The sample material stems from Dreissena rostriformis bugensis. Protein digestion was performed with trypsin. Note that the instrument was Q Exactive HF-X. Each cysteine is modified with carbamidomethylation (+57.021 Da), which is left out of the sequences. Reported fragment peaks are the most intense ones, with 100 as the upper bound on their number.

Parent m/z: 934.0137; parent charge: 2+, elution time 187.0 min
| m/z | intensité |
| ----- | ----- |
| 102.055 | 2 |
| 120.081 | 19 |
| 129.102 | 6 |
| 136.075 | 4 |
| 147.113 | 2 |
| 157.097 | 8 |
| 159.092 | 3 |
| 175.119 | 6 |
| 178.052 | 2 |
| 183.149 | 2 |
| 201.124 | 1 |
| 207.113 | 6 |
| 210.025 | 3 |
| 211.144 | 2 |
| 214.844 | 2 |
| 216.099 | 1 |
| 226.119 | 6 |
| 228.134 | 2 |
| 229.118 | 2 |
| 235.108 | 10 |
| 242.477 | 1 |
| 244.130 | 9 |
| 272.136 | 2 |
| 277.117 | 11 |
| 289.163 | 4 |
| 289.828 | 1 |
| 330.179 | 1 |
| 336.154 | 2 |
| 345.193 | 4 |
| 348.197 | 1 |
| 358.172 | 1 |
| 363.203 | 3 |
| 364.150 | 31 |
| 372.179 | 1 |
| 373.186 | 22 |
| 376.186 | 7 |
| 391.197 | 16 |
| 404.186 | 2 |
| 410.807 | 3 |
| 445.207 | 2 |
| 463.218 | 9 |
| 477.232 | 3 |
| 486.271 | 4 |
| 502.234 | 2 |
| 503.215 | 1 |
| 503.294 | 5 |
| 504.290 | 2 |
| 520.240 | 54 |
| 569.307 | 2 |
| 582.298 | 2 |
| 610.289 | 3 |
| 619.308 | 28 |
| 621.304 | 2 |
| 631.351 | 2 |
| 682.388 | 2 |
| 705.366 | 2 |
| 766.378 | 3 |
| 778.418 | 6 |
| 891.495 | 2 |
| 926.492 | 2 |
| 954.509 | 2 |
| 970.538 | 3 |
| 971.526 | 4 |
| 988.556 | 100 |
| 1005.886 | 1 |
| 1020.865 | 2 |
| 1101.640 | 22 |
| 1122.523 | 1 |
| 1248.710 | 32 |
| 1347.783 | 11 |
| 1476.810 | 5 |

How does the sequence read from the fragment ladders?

The precursor, m/z 934.0137 with charge state 2+, has neutral mass 1866.013 Da.

Here is the y series, read from the C-terminus and starting from water plus a proton (19.018):
y1 175.119: +156.101 = R
y2 289.163: +114.044 = N
y4 503.294: +214.131 = tentatively L/I + T, order unknown
y5 631.351: +128.057 = Q
y6 778.418: +147.067 = F
y7 891.495: +113.077 = L/I
y8 988.556: +97.061 = P
y9 1101.640: +113.084 = L/I
y10 1248.710: +147.070 = F
y11 1347.783: +99.073 = V
y12 1476.810: +129.027 = E
From the final y ion to the full peptide (MH+): 390.21 = a gap, left open

b-ion series, N-terminus onward, starting at 1.007 (a proton):
b? 157.097: +156.090 = tentatively R, or G + V, order unknown
b? 244.130: +87.033 = S
b? 391.197: +147.067 = F
b? 520.240: +129.043 = E
b? 619.308: +99.068 = V
b? 766.378: +147.070 = F

The steps fix [156.090 Da]SFEVFLPLFQ[214.131 Da]NR, where a mass stands for residues that they leave open. Mass does not tell L from I, so L stands for either.

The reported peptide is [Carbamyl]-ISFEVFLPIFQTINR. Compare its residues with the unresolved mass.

- [Carbamyl]-I: calculated 156.090, observed 156.090
- TI: calculated 214.132, observed 214.131
The whole peptide comes to 1866.004 Da, against 1866.013 measured.

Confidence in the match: very likely
Labelled peaks:
immonium E	102.055
immonium F	120.081
a1	129.102
b1	157.097
y1	175.119
int(LP-CO)	183.149
int(EV-CO)	201.124
int(SF-CO)	207.113
int(LP)	211.144
b2-H2O	226.119
int(IN)	228.134
int(EV)	229.118
int(SF)	235.108
b2	244.130
y2-NH3	272.136
int(FE)	277.117
y2	289.163
a3	363.203
int(SFE)	364.150
b3-H2O	373.186
int(FEV)	376.186
b3	391.197
int(SFEV)	463.218
y4-NH3	486.271
b4-H2O	502.234
y4	503.294
b4	520.240
b5	619.308
y5	631.351
b6	766.378
y6	778.418
y7	891.495
y8-H2O	970.538
y8-NH3	971.526
y8	988.556
y9	1101.640
y10	1248.710
y11	1347.783
y12	1476.810